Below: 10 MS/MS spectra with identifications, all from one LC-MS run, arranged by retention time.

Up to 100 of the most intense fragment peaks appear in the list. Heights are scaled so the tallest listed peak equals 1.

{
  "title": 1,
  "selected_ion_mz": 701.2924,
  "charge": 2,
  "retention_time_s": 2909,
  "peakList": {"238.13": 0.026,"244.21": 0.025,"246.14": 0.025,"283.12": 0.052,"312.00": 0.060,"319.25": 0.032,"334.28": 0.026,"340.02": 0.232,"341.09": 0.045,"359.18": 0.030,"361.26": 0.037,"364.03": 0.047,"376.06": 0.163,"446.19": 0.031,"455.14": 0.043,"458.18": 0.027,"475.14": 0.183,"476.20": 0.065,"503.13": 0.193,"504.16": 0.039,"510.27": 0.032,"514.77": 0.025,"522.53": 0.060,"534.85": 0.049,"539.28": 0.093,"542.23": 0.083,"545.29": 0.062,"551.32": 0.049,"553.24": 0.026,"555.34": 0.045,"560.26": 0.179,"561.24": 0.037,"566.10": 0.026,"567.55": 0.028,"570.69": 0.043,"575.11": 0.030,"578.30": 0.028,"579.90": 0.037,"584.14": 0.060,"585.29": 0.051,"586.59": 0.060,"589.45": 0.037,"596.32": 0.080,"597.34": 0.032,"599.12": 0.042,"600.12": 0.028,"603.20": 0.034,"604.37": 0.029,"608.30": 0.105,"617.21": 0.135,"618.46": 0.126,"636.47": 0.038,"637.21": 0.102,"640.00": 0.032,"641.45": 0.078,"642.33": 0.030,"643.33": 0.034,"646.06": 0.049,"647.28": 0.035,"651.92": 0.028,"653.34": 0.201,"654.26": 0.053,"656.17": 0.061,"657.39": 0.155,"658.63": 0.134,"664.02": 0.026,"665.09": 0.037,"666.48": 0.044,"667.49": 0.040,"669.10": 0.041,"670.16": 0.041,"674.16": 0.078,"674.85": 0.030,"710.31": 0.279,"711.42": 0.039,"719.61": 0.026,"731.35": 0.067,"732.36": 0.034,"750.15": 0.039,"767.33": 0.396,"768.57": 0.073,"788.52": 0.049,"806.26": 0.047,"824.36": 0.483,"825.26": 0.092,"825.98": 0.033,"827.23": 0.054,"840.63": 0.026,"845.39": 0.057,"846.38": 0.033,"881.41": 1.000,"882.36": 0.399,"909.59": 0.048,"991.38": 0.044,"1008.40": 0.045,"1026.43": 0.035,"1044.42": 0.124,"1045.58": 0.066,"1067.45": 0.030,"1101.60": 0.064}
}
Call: EGGGGYGGGGGGYGGSR
Confidence: 99%
Competing matches: n/a
Modified residues: none
Error: -0.2 ppm
Backbone bonds with an ion: 11 of 16
Neutral mass: 1400.570 Da
Ions assigned: y11 at 881.41; y10 at 824.36; y11 isotope at 882.36; y9 at 767.33; y8 at 710.31; b5-H2O at 340.02; y7 at 653.34; b6-H2O at 503.13; b7-H2O at 560.26; y4 at 376.06; b8-H2O at 617.21; y12 at 1044.42; y15^2+ at 608.30; y5 at 539.28; y10 isotope at 825.26; y13-H2O^2+ at 542.23; y6 at 596.32; b10-H2O at 731.35; y12 isotope at 1045.58; b12-H2O at 845.39; y7 isotope at 654.26; b4-H2O at 283.12; b13-H2O at 1008.40; y8 isotope at 711.42; b6-H2O isotope at 504.16; b7-H2O isotope at 561.24; b10-H2O isotope at 732.36; b12-H2O isotope at 846.38; y6 isotope at 597.34; y3 at 319.25; y4-NH3 at 359.18

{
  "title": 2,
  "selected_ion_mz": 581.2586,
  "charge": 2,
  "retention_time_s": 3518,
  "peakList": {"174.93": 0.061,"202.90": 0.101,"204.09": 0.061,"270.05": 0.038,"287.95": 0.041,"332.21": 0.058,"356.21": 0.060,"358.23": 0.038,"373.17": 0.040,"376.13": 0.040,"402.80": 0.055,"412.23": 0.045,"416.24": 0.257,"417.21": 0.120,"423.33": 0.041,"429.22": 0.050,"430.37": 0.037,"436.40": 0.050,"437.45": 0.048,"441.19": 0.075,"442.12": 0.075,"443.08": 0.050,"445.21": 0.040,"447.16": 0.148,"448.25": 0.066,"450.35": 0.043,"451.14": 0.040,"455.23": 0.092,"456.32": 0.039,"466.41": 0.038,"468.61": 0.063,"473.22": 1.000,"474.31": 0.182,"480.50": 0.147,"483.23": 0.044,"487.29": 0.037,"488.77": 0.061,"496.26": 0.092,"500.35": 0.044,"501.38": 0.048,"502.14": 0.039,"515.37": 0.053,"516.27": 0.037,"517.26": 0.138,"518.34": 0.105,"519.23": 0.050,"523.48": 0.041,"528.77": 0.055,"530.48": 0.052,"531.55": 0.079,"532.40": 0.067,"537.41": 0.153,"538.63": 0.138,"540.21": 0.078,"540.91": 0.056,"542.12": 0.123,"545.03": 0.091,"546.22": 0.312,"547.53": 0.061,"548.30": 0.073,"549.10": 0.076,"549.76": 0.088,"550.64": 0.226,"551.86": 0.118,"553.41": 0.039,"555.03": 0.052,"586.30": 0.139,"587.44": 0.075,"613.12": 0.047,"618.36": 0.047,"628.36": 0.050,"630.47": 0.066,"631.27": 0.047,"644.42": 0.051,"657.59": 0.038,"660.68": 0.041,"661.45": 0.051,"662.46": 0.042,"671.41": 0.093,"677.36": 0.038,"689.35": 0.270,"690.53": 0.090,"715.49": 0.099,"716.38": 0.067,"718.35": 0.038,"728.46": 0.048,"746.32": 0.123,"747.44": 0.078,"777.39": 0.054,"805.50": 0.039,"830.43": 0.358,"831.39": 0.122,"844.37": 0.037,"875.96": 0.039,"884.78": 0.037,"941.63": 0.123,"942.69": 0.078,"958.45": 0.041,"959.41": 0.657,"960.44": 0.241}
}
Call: AMEDEIGPDGK
Confidence: 99%
Competing matches: n/a
Modified residues: none
Error: +0.6 ppm
Backbone bonds with an ion: 8 of 10
Neutral mass: 1160.503 Da
Ions assigned: y5 at 473.22; y9 at 959.41; y8 at 830.43; y10^2+ at 546.22; b6 at 689.35; y4 at 416.24; y9 isotope at 960.44; y5 isotope at 474.31; b4 at 447.16; y9^2+ at 480.50; y6 at 586.30; b7 at 746.32; y8 isotope at 831.39; y7 at 715.49; y5-H2O at 455.23; b6 isotope at 690.53; y2 at 204.09; b3 at 332.21; b4-H2O at 429.22; b9 at 958.45; y5-H2O isotope at 456.32

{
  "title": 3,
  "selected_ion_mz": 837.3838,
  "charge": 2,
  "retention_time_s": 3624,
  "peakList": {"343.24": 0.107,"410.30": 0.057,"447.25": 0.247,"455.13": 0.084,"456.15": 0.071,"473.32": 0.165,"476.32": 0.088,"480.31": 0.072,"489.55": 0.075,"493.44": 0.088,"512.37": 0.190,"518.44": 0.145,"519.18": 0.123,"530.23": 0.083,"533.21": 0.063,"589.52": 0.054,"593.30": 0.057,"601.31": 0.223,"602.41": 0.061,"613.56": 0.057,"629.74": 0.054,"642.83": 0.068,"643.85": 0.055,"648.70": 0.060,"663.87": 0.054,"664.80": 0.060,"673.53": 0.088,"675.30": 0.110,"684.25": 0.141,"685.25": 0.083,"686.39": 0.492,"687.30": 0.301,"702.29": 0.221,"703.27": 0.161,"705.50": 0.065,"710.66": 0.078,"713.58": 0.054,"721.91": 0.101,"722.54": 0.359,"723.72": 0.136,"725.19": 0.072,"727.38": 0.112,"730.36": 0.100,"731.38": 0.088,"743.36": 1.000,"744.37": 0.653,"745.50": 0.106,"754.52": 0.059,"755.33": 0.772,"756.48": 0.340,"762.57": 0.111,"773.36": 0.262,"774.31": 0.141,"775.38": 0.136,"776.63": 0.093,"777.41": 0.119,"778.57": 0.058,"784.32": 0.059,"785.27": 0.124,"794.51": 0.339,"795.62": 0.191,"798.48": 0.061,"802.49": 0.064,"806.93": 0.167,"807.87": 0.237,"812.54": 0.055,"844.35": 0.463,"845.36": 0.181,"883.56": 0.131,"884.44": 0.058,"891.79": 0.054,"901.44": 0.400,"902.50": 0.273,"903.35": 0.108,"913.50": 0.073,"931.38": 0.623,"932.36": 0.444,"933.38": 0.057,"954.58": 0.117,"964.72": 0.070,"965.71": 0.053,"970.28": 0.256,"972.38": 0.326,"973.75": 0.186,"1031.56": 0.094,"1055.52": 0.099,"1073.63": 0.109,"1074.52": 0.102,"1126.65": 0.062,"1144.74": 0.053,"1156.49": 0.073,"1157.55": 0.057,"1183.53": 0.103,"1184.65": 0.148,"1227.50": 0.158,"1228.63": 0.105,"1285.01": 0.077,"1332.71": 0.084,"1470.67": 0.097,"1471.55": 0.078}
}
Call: (ac)-AEETGATAASGPAAGGEGK
Confidence: 99%
Competing matches: n/a
Modified residues: acetylation on the N-terminus
Error: -0.6 ppm
Backbone bonds with an ion: 11 of 18
Neutral mass: 1672.753 Da
Ions assigned: y9 at 743.36; b8-H2O at 755.33; b10 at 931.38; y8 at 686.39; b9 at 844.35; b10 isotope at 932.36; y11 at 901.44; b8-H2O isotope at 756.48; y12 at 972.38; y11 isotope at 902.50; b8 at 773.36; y5 at 447.25; b6 or y15^2+ at 601.31; b7 at 702.29; b9 isotope at 845.36; b4 at 473.32; b14 at 1227.50; b8 isotope at 774.31; b7-H2O at 684.25; y13 at 1073.63; b14 isotope at 1228.63; y15-H2O at 1183.53; y13-H2O at 1055.52; b17 at 1470.67; b4-H2O at 455.13; b5 at 530.23; b17 isotope at 1471.55; b10-H2O at 913.50; b13 at 1156.49; y14-H2O at 1126.65; b13 isotope at 1157.55

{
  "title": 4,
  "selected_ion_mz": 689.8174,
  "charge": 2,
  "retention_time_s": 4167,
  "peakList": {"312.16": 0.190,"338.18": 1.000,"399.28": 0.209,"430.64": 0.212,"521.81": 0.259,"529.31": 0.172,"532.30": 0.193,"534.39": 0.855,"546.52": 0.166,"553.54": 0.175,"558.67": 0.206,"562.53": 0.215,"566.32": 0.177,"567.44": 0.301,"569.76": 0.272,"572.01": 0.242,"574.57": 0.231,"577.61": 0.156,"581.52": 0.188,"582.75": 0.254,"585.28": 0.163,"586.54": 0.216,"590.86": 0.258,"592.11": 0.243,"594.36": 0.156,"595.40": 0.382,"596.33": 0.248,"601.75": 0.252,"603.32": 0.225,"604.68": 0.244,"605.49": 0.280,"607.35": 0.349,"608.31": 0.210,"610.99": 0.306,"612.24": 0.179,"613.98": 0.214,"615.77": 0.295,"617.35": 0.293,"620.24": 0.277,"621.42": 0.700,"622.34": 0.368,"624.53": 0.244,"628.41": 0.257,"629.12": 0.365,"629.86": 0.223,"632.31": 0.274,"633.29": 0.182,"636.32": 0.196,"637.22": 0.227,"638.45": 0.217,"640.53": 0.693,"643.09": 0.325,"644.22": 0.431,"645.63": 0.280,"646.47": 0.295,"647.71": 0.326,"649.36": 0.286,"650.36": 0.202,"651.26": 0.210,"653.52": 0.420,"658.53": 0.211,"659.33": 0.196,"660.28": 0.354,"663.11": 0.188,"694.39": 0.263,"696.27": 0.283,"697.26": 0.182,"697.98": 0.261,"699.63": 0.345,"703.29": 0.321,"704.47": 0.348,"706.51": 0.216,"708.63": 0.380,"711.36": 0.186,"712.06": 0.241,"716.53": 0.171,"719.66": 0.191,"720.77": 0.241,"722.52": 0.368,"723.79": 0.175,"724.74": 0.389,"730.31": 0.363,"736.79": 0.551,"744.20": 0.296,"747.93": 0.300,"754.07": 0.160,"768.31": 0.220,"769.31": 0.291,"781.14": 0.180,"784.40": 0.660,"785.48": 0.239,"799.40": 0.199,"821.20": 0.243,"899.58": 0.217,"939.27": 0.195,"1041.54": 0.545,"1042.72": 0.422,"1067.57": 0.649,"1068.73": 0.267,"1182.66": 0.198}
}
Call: VPDPADYPADYR
Confidence: 99%
Competing matches: n/a
Modified residues: none
Error: +0.1 ppm
Backbone bonds with an ion: 7 of 11
Neutral mass: 1377.620 Da
Ions assigned: y2 at 338.18; y9^2+ at 534.39; y5 at 621.42; y11^2+ at 640.53; y6 at 784.40; y9 at 1067.57; b10 at 1041.54; b10 isotope at 1042.72; b6 at 595.40; y5 isotope at 622.34; y9 isotope at 1068.73; y6 isotope at 785.48; y5-H2O at 603.32; y7 at 899.58; y10 at 1182.66; b3 at 312.16

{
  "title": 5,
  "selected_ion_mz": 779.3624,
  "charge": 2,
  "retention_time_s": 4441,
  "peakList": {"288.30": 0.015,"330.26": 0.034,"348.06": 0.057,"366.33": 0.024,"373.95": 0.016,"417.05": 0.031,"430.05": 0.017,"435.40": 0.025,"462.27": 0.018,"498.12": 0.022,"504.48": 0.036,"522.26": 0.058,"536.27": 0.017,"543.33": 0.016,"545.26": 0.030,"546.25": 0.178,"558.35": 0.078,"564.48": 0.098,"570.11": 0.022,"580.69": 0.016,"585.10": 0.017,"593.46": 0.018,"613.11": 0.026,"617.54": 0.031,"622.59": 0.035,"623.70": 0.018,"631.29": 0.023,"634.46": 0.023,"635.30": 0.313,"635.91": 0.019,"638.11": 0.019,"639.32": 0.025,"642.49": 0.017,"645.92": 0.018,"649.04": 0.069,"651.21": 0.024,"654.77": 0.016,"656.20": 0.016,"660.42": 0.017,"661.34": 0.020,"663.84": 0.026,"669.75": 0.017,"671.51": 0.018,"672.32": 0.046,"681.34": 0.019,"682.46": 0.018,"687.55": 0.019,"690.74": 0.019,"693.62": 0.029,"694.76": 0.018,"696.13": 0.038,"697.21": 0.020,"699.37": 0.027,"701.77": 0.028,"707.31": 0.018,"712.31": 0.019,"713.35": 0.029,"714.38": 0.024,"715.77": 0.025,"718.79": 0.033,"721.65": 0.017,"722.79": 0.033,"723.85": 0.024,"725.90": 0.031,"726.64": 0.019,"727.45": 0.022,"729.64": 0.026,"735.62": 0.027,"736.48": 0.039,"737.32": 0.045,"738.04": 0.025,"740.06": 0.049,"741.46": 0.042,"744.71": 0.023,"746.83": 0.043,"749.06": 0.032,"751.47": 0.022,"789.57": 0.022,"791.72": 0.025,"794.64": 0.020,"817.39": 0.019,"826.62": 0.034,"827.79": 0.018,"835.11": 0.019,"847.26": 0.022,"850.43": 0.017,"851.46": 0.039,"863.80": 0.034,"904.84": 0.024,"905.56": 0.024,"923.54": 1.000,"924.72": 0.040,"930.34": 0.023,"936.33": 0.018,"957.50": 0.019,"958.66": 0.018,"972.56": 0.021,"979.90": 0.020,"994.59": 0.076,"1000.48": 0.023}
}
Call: (ac)-ASFSEAPPGNPDAGAK
Confidence: 99%
Competing matches: n/a
Modified residues: acetylation on the N-terminus
Error: -0.3 ppm
Backbone bonds with an ion: 6 of 15
Neutral mass: 1556.710 Da
Ions assigned: y10 at 923.54; b6 at 635.30; b5-H2O at 546.25; b5 at 564.48; y6 at 558.35; y11 at 994.59; y7 at 672.32; y10 isotope at 924.72; y9 at 826.62; b3-H2O at 330.26; b4 at 435.40; y10-H2O at 905.56; b10 at 1000.48; y9 isotope at 827.79

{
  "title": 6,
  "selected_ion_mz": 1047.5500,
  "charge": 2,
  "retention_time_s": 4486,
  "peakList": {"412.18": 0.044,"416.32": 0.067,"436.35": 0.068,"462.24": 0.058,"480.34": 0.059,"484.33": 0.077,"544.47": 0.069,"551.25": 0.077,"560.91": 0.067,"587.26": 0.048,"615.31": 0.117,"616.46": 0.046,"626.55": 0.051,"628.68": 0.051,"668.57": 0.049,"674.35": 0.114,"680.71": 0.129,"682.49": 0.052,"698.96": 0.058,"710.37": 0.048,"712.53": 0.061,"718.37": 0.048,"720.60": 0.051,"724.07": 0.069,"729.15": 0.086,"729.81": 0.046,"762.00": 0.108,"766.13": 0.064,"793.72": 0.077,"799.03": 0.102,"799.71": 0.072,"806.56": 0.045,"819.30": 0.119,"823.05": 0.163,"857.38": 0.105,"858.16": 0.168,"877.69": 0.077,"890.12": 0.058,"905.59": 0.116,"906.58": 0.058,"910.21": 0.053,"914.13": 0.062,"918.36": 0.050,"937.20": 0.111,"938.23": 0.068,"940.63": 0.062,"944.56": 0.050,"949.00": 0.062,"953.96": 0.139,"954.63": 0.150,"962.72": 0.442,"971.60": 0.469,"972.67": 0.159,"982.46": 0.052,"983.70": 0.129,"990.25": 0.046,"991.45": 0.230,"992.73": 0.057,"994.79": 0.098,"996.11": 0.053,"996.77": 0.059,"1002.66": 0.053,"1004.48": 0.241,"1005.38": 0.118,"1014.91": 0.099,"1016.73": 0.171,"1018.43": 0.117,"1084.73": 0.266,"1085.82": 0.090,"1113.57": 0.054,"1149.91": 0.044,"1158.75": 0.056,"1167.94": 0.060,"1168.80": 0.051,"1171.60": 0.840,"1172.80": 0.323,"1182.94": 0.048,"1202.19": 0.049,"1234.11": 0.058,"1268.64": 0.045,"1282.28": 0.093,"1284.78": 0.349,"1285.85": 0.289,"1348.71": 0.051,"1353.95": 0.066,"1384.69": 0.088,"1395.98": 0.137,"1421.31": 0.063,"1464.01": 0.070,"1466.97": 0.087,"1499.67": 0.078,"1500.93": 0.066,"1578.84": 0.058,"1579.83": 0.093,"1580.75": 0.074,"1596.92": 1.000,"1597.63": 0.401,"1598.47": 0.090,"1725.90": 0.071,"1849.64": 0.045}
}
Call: IGPTEPSQLSINQNAQGLAR
Confidence: 99%
Competing matches: n/a
Modified residues: none
Error: -0.5 ppm
Backbone bonds with an ion: 14 of 19
Neutral mass: 2093.085 Da
Ions assigned: y15 at 1596.92; y11 at 1171.60; y9 at 971.60; y18^2+ at 962.72; y12 at 1284.78; y11 isotope at 1172.80; y12 isotope at 1285.85; y10 at 1084.73; y19^2+ at 991.45; y9 isotope at 972.67; y9-NH3 at 954.63; y6 at 615.31; b9-H2O at 905.59; y8 at 857.38; y15^2+ at 799.03; y15-NH3 at 1579.83; y10 isotope at 1085.82; y15-NH3 isotope at 1580.75; y16 at 1725.90; y5 at 544.47; y4 at 416.32; y17^2+ at 914.13; y7-NH3 at 712.53; b5-H2O at 480.34; y15-H2O at 1578.84; b7 at 682.49; b13-NH3 at 1348.71; y6 isotope at 616.46

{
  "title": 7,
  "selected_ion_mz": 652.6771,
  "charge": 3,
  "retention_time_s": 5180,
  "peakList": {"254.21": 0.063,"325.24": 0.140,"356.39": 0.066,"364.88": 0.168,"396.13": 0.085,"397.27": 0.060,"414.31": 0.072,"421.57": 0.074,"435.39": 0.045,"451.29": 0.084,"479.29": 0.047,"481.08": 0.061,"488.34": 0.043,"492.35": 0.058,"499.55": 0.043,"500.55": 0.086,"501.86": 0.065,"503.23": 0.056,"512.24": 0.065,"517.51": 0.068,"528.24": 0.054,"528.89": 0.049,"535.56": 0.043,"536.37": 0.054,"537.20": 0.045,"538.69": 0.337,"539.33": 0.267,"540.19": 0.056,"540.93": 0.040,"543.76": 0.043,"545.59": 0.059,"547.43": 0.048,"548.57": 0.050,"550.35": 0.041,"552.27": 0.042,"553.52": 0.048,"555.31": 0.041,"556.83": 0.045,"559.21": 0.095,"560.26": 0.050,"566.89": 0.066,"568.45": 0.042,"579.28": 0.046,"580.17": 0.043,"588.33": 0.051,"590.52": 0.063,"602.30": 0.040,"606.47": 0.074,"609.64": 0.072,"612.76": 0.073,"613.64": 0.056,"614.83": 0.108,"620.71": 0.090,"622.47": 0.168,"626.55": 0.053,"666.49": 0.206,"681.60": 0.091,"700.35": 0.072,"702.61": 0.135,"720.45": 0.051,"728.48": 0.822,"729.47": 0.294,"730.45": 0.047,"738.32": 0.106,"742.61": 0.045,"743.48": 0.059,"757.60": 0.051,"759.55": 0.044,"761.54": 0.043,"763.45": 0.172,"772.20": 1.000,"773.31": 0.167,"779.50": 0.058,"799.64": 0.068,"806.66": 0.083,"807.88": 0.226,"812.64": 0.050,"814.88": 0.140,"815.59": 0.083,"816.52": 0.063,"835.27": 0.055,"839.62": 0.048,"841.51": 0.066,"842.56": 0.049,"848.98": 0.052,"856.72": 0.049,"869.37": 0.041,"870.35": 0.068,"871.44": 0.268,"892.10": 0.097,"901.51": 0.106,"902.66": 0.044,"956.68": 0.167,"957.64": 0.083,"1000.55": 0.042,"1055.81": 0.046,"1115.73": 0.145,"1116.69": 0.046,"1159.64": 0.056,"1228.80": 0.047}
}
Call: EAAAAPGLGYVDLPNTQIR
Confidence: 99%
Competing matches: n/a
Modified residues: none
Error: -0.9 ppm
Backbone bonds with an ion: 10 of 18
Neutral mass: 1955.009 Da
Ions assigned: y14^2+ at 772.20; y6 at 728.48; y6 isotope at 729.47; y15^2+ at 807.88; y6^2+ at 364.88; y8 at 956.68; b12 at 1115.73; b4-H2O at 325.24; b13^2+ at 614.83; b10 at 901.51; b9 at 738.32; b8 at 681.60; b10^2+ at 451.29; y8 isotope at 957.64; b5 at 414.31; y4 at 517.51; y7 at 841.51; b13 at 1228.80; b12 isotope at 1116.69; y9 at 1055.81; b10 isotope at 902.66; b11 at 1000.55; b7 at 568.45

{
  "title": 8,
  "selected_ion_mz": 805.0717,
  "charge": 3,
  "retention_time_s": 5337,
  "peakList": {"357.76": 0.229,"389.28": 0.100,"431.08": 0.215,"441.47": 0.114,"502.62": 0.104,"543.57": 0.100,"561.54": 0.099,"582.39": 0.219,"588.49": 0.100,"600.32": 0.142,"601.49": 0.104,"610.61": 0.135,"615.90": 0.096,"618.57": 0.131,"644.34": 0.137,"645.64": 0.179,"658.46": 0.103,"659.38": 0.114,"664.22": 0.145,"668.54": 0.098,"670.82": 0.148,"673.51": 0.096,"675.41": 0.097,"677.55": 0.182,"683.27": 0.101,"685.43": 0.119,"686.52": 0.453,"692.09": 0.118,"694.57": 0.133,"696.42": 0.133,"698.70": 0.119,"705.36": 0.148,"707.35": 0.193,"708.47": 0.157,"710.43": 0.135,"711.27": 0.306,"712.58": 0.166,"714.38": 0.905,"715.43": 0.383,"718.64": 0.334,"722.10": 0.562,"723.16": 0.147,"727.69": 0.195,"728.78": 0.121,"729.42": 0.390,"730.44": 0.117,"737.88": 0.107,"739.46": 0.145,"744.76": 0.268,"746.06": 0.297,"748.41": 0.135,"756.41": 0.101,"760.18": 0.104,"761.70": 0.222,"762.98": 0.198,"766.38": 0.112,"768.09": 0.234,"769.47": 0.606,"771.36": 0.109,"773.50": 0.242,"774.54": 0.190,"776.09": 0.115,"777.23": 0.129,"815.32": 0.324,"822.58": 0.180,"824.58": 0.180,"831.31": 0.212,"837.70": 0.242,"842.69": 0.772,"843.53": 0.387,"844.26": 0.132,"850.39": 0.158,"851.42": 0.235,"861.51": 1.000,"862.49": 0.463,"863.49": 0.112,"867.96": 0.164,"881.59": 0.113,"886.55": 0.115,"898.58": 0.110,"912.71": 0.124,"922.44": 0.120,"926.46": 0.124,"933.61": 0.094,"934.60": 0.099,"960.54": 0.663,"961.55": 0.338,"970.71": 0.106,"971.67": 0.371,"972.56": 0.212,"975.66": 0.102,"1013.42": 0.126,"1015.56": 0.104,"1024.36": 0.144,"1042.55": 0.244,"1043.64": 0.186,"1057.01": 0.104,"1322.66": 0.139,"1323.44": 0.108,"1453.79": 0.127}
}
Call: GVEVTDGAIEAPNSIVFPQAENR
Confidence: 90%
Competing matches: n/a
Modified residues: none
Error: +0.5 ppm
Backbone bonds with an ion: 8 of 22
Neutral mass: 2412.193 Da
Ions assigned: y7 at 861.51; y6 at 714.38; b9 or y15^2+ at 842.69; y8 at 960.54; y13^2+ at 722.10; y7 isotope at 862.49; y12^2+ at 686.52; b8 at 729.42; y6 isotope at 715.43; b10 at 971.67; y8 isotope at 961.55; b15-H2O^2+ at 718.64; b11 at 1042.55; b10 isotope at 972.56; b15^2+ at 727.69; b11 isotope at 1043.64; b14^2+ at 670.82; y5-NH3 at 600.32; b14-H2O at 1322.66; y6-H2O at 696.42; b15 at 1453.79; b8 isotope at 730.44; b7 at 658.46

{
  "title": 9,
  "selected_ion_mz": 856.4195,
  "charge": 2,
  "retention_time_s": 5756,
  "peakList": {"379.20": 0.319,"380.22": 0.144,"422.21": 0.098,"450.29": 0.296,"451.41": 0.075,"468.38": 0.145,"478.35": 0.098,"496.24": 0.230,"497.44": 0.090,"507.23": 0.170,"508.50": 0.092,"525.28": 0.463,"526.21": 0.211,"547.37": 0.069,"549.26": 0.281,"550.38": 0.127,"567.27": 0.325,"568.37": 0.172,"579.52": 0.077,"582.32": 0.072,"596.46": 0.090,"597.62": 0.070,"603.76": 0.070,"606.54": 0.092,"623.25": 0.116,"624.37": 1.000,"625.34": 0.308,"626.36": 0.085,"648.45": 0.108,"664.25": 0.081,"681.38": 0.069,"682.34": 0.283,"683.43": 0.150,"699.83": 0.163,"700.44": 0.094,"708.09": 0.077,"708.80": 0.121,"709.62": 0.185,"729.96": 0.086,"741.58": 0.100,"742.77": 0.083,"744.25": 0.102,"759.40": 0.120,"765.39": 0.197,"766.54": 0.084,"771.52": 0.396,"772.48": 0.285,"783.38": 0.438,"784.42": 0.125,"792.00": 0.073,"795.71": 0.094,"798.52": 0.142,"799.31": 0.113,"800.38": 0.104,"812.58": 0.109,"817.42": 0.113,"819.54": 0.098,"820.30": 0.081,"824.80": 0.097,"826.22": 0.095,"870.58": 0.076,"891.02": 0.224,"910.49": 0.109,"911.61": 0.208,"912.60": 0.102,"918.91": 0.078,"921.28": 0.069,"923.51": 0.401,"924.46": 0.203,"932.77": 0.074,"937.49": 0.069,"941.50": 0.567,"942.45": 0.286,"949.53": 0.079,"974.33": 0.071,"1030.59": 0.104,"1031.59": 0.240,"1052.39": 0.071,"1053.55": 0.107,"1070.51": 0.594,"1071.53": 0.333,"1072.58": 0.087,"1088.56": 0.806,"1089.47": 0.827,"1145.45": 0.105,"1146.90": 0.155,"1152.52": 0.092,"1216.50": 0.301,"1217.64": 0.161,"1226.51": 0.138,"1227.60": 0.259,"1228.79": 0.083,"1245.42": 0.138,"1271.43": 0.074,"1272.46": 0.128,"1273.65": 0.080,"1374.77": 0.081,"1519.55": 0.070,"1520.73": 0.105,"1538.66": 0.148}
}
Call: (pyro)-QLATAGVFSATDAGTYR
Confidence: 99%
Competing matches: n/a
Modified residues: cyclisation to pyroglutamate on the N-terminus
Error: +1.8 ppm
Backbone bonds with an ion: 9 of 16
Neutral mass: 1710.824 Da
Ions assigned: b7 at 624.37; y10 at 1088.56; y9 at 941.50; b6 at 525.28; y7 at 783.38; b8 at 771.52; y5 at 567.27; b4-H2O at 379.20; b7 isotope at 625.34; b13 at 1216.50; b5-H2O at 450.29; y9 isotope at 942.45; y6 at 682.34; y5-H2O at 549.26; y12-NH3 at 1227.60; y4 at 496.24; b6 isotope at 526.21; y7-H2O at 765.39; b6-H2O at 507.23; b13 isotope at 1217.64; y6 isotope at 683.43; b5 at 468.38; y5-H2O isotope at 550.38; y7 isotope at 784.42; b16-NH3 at 1520.73; b11 at 1030.59; y3-NH3 at 422.21; y4 isotope at 497.44; y7-H2O isotope at 766.54; y12-NH3 isotope at 1228.79; b15 at 1374.77; b5-H2O isotope at 451.41; y16-H2O^2+ at 792.00

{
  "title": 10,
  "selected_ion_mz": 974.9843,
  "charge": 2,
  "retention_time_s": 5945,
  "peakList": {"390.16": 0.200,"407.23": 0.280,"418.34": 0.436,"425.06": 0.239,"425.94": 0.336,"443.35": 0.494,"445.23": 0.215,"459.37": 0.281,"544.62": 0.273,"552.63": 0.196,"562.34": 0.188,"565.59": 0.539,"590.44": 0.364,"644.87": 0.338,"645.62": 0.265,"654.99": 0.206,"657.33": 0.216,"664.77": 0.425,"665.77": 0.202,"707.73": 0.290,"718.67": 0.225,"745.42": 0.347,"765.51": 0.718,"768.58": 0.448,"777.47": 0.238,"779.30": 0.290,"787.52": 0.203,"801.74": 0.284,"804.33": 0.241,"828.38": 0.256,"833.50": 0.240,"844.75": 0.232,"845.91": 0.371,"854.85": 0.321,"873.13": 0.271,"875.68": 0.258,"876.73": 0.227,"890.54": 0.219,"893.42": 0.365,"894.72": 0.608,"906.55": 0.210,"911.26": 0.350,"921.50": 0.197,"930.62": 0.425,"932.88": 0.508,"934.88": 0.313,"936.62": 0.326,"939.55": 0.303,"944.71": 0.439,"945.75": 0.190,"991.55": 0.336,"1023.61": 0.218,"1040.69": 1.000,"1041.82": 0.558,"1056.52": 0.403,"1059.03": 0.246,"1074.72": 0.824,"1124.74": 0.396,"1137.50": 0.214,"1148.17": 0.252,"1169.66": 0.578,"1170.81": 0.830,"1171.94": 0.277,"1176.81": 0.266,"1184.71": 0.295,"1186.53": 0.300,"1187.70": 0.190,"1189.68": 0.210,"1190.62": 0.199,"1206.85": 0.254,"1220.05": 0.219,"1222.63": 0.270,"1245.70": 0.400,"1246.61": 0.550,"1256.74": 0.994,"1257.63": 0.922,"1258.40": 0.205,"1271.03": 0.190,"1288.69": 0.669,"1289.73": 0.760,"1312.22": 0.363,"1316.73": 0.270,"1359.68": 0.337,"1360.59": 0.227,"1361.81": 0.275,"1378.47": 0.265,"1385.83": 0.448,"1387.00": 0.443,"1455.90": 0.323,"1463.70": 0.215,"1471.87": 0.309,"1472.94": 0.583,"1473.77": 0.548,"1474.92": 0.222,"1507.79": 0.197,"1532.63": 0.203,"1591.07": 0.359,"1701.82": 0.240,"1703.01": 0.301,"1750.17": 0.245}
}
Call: EAYLSESEFQTVFGITK
Confidence: 99%
Competing matches: n/a
Modified residues: none
Error: +3.8 ppm
Backbone bonds with an ion: 9 of 16
Neutral mass: 1947.954 Da
Ions assigned: y9 at 1040.69; y11 at 1256.74; y11 isotope at 1257.63; y7 at 765.51; y13 at 1472.94; y10 at 1169.66; y9 isotope at 1041.82; y13 isotope at 1473.77; y12 at 1385.83; y12 isotope at 1387.00; y4 at 418.34; b9 at 1056.52; y8 at 893.42; b15 isotope at 1703.01; b10 at 1184.71; b4-H2O at 459.37; b15 at 1701.82; y9-NH3 at 1023.61

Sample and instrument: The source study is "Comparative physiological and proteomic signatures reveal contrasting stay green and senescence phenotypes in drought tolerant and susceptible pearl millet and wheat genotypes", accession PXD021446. Species in the dataset: Triticum aestivum and [Pennisetum] glaucum subsp. monodii. Sample conditions: extract: total protein, SDS-PAGE pre-fractionated, in-gel tryptic digest. Proteins were digested with trypsin. Instrument = LTQ Orbitrap Elite; fragmentation = CID. Fragment m/z values are accurate only to about 0.5.